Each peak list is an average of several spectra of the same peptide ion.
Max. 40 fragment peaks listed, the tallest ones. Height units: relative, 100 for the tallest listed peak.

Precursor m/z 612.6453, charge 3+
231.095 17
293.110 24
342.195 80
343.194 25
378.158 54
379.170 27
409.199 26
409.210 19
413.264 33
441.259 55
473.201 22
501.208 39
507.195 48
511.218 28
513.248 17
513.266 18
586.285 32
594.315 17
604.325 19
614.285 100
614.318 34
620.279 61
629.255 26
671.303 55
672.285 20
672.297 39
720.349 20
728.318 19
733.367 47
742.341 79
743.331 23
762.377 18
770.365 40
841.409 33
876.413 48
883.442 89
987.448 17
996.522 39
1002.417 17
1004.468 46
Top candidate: LIDVYEVQDFTHLPF 99%
Mods: none; Calculated mass: 1834.9142 Da; Share of listed intensity explained: 38%; Backbone bonds with an ion: 8 of 14
Assigned peaks:
231.095 17 ?
293.110 24 ?
342.195 80 b3
343.194 25 b3 isotope
378.158 54 int DVY
379.170 27 ?
409.199 26 ?
409.210 19 ?
413.264 33 a4
441.259 55 b4
473.201 22 ?
501.208 39 int DFTH
507.195 48 int DVYE
511.218 28 ?
513.248 17 ?
513.266 18 y4
586.285 32 ?
594.315 17 ?
604.325 19 b5
614.285 100 ?
614.318 34 y5
620.279 61 ?
629.255 26 ?
671.303 55 ?
672.285 20 ?
672.297 39 ?
720.349 20 ?
728.318 19 ?
733.367 47 b6
742.341 79 ?
743.331 23 ?
762.377 18 ?
770.365 40 ?
841.409 33 ?
876.413 48 y7
883.442 89 ?
987.448 17 y8-NH3
996.522 39 ?
1002.417 17 ?
1004.468 46 y8

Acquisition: The sample was prepared from Zea mays. Fragmentation used: CID.